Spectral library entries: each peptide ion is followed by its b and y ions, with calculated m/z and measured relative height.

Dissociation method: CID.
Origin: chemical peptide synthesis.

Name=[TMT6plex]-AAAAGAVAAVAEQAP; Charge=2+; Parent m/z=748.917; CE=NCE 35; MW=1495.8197
m/z & RA (%) & ion \\
883.520 & 33.3 & b9 \\
982.588 & 100.0 & b10 \\
983.516 & 33.3 & y11 \\

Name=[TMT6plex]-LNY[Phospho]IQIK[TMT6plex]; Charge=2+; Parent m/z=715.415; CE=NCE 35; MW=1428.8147
m/z & RA (%) & ion \\
343.254 & 32.0 & b1 \\
376.276 & 100.0 & y1 \\
457.297 & 19.0 & b2 \\
487.270 & 1.0 & y5^2+ \\
489.360 & 56.0 & y2 \\
544.291 & 3.0 & y6^2+ \\
617.418 & 43.0 & y3 \\
700.327 & 29.0 & b3 \\
730.502 & 27.0 & y4 \\
813.411 & 33.0 & b4 \\
941.469 & 49.0 & b5 \\
973.532 & 16.0 & y5 \\
1054.554 & 67.0 & b6 \\
1087.575 & 57.0 & y6 \\

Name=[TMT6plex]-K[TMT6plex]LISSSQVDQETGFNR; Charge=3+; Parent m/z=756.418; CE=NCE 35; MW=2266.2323
m/z & RA (%) & ion \\
289.162 & 1.0 & y2 \\
294.218 & 8.0 & b1^2+ \\
350.760 & 14.0 & b2^2+ \\
407.302 & 22.0 & b3^2+ \\
436.230 & 5.0 & y3 \\
450.818 & 10.0 & b4^2+ \\
493.252 & 11.0 & y4 \\
494.334 & 14.0 & b5^2+ \\
537.850 & 17.0 & b6^2+ \\
594.299 & 34.0 & y5 \\
601.879 & 56.0 & b7^2+ \\
651.413 & 31.0 & b8^2+ \\
700.512 & 13.0 & b2 \\
708.927 & 100.0 & b9^2+ \\
723.342 & 13.0 & y6 \\
772.956 & 10.0 & b10^2+ \\
813.596 & 7.0 & b3 \\
837.477 & 19.0 & b11^2+ \\
851.401 & 55.0 & y7 \\
888.001 & 6.0 & b12^2+ \\
900.628 & 3.0 & b4 \\
916.512 & 8.0 & b13^2+ \\
966.428 & 40.0 & y8 \\
987.660 & 3.0 & b5 \\
990.046 & 3.0 & b14^2+ \\
1047.068 & 9.0 & b15^2+ \\
1065.496 & 20.0 & y9 \\
1074.692 & 4.0 & b6 \\
1193.555 & 4.0 & y10 \\
1202.751 & 3.0 & b7 \\
1280.587 & 4.0 & y11 \\
1301.819 & 2.0 & b8 \\
1367.619 & 4.0 & y12 \\
1416.846 & 2.0 & b9 \\
1454.651 & 10.0 & y13 \\
1567.735 & 2.0 & y14 \\

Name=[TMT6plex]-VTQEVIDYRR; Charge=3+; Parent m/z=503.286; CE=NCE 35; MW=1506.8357
m/z & RA (%) & ion \\
175.119 & 13.0 & y1 \\
247.645 & 100.0 & y3^2+ \\
305.159 & 4.0 & y4^2+ \\
329.239 & 5.0 & b1 \\
331.220 & 1.0 & y2 \\
361.701 & 7.0 & y5^2+ \\
411.235 & 47.0 & y6^2+ \\
430.286 & 4.0 & b2 \\
475.756 & 3.0 & y7^2+ \\
494.283 & 6.0 & y3 \\
558.345 & 11.0 & b3 \\
590.309 & 8.0 & y9^2+ \\
609.310 & 10.0 & y4 \\
667.369 & 37.0 & b9^2+ \\
687.387 & 53.0 & b4 \\
722.394 & 6.0 & y5 \\
786.456 & 15.0 & b5 \\
821.463 & 1.0 & y6 \\
899.540 & 2.0 & b6 \\
1014.567 & 33.0 & b7 \\

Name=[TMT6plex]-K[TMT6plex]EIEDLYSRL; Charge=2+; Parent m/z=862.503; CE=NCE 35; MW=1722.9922
m/z & RA (%) & ion \\
375.235 & 1.0 & y3 \\
537.316 & 20.0 & b5^2+ \\
538.298 & 19.0 & y4 \\
587.428 & 9.0 & b1 \\
593.858 & 8.0 & b6^2+ \\
651.382 & 90.0 & y5 \\
675.389 & 9.0 & b7^2+ \\
716.471 & 13.0 & b2 \\
718.906 & 5.0 & b8^2+ \\
766.409 & 21.0 & y6 \\
796.956 & 23.0 & b9^2+ \\
829.555 & 26.0 & b3 \\
895.452 & 5.0 & y7 \\
958.597 & 16.0 & b4 \\
1008.536 & 10.0 & y8 \\
1073.624 & 100.0 & b5 \\
1137.579 & 6.0 & y9 \\
1186.708 & 5.0 & b6 \\
1349.772 & 4.0 & b7 \\
1436.804 & 2.0 & b8 \\